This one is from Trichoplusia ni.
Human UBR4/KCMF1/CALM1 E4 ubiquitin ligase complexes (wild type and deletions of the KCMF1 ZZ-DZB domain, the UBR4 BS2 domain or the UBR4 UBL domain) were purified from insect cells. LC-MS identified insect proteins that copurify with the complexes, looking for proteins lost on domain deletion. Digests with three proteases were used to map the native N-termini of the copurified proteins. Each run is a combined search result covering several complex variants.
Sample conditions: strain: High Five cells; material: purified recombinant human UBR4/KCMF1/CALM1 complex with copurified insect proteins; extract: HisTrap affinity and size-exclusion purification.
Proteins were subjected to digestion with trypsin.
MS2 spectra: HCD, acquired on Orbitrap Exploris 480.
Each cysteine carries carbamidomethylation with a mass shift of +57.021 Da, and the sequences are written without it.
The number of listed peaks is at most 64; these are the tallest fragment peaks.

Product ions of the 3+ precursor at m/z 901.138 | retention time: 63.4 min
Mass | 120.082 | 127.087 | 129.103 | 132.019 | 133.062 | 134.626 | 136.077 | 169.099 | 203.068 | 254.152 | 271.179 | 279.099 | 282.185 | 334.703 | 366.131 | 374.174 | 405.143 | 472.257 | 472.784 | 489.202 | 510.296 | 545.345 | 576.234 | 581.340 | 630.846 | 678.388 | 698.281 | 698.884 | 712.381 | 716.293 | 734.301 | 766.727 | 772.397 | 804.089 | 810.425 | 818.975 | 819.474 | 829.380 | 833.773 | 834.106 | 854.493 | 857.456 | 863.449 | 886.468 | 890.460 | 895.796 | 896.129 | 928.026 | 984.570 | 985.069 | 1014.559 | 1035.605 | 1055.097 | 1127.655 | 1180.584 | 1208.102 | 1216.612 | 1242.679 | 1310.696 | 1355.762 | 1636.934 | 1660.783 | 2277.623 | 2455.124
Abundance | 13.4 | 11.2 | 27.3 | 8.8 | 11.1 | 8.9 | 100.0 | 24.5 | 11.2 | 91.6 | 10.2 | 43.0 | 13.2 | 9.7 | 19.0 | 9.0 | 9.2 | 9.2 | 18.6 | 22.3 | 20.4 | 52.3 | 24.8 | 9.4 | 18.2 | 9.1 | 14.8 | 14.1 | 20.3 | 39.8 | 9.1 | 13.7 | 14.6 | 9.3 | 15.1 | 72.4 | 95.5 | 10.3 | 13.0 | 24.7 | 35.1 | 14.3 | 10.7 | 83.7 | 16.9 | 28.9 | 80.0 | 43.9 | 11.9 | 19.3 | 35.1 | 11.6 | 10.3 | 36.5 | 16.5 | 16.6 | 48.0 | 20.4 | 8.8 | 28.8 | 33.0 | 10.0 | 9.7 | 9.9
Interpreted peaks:
m/z 545.345: y4
m/z 886.468: y7 +PED
m/z 1014.559: y8 +K
m/z 1127.655: y9 +I
m/z 1242.679: y10 +D
m/z 1355.762: y11 +L
m/z 678.388: y11(2+)
m/z 1636.934: y14 +PAI
m/z 818.975: y14(2+)
m/z 854.493: y15(2+) +A
m/z 928.026: y16(2+) +F
m/z 984.570: y17(2+) +I
m/z 374.174: b3 +[Gln->pyro-Glu]-QVY
m/z 489.202: b4 +D
m/z 576.234: b5 +S
m/z 734.301: b7 +GT
m/z 129.103: y1-H2O
m/z 772.397: y6-NH3
m/z 1055.097: y19-NH3(2+)
m/z 716.293: b7-H2O
m/z 829.380: b8-H2O
m/z 169.099: internal AP
m/z 203.068: internal DS
m/z 279.099: internal YD
m/z 282.185: internal PAI
m/z 366.131: internal YDS
m/z 510.296: internal PAILD
m/z 120.082: imm. F
m/z 136.077: imm. Y
m/z 819.474: y14(2+) 13C
m/z 985.069: y17(2+) 13C
Ranked matches:
1. [Gln->pyro-Glu]-QVYDSGTIFAPAILDIKPEDLREK	99%
Modifications: cyclisation to pyroglutamate on the N-terminus; Calculated mass: 2700.4010 Da; Matched intensity: 61%; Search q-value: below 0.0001; Observed mass: 2700.392 Da; Order not shown by the fragments: Q1-Y3, G6-T7, P11-I13, P18-D20, L21-K24